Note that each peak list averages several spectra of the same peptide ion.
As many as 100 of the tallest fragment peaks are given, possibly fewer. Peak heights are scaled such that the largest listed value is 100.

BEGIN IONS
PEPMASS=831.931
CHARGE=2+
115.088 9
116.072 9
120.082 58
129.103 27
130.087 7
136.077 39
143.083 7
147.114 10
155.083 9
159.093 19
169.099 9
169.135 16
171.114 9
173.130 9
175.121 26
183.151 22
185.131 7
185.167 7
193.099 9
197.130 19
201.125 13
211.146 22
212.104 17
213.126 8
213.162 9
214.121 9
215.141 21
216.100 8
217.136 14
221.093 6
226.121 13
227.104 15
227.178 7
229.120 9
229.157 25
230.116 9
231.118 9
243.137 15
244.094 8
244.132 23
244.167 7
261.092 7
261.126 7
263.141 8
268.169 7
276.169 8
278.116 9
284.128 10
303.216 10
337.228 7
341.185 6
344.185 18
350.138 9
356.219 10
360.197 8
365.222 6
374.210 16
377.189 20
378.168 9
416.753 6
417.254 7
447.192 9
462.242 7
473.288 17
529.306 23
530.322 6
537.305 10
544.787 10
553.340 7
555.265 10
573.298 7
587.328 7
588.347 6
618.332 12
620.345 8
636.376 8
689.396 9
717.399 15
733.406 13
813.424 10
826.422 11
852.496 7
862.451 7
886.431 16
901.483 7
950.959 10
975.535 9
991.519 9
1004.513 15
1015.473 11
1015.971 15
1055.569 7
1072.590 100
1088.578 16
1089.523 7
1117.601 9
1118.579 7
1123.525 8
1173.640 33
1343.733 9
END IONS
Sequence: TSMGLTPLEGLVMGTR [high, 99%]
Mods: none
Molecular formula: C70H123N19O23S2
Bonds covered: 8 of 15
Organism: Escherichia coli
Annotation: 175.121: y1, 276.169: y2, 587.328: y11^2, 733.406: y7, 862.451: y8, 975.535: y9, 1055.569: y10-NH3, 1072.590: y10, 1173.640: y11, 1343.733: y13

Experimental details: The analysed material came from Escherichia coli. Peptides were fragmented with HCD.